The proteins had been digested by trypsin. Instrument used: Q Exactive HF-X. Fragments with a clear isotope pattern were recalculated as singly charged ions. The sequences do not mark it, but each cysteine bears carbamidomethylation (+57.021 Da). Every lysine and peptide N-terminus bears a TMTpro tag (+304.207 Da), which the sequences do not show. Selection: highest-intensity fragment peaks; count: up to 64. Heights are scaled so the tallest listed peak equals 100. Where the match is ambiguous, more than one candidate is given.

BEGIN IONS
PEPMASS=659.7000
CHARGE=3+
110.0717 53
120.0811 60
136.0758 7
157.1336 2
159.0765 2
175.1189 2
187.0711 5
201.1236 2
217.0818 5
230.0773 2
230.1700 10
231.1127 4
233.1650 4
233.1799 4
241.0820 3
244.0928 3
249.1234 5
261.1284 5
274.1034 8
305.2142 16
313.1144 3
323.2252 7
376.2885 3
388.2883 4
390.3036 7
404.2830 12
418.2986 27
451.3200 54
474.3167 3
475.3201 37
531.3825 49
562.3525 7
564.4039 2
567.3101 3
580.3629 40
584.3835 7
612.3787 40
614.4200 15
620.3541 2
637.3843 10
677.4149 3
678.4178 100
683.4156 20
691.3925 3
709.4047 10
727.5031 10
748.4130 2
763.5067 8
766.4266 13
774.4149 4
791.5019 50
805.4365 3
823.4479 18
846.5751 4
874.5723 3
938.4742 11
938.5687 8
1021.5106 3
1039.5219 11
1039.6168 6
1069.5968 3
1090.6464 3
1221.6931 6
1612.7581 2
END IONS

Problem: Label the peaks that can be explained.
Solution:
678.4178 → b3
120.0811 → imm(F)
451.3200 → y1
791.5019 → b4
531.3825 → b2
580.3629 → y2
418.2986 → b1
823.4479 → y5
305.2142 → cleaved tag
614.4200 → b3-CH4SO
766.4266 → y4
1039.5219 → y7
938.4742 → y6
709.4047 → y3
727.5031 → b4-CH4SO
763.5067 → a4
274.1034 → int TDG
938.5687 → b5
562.3525 → y2-H2O
390.3036 → a1
1039.6168 → b6
249.1234 → int FT
217.0818 → int TD
261.1284 → int IM[Oxidation]
187.0711 → int GE
231.1127 → int FT-H2O
874.5723 → b5-CH4SO
244.0928 → int GGE
1021.5106 → y7-H2O
691.3925 → y3-H2O
805.4365 → y5-H2O
1090.6464 → b7-CH4SO
230.0773 → int DGG
159.0765 → int GE-CO
748.4130 → y4-H2O

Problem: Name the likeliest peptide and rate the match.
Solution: IIM[Oxidation]LFTDGGEEK - 0.99

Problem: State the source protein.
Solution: Voltage-dependent calcium channel subunit alpha-2/delta-1 (CACNA2D1, A0A9F2WE81), residues 276 to 287.

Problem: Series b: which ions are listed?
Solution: b1, b2, b3, b4, b5 and b6.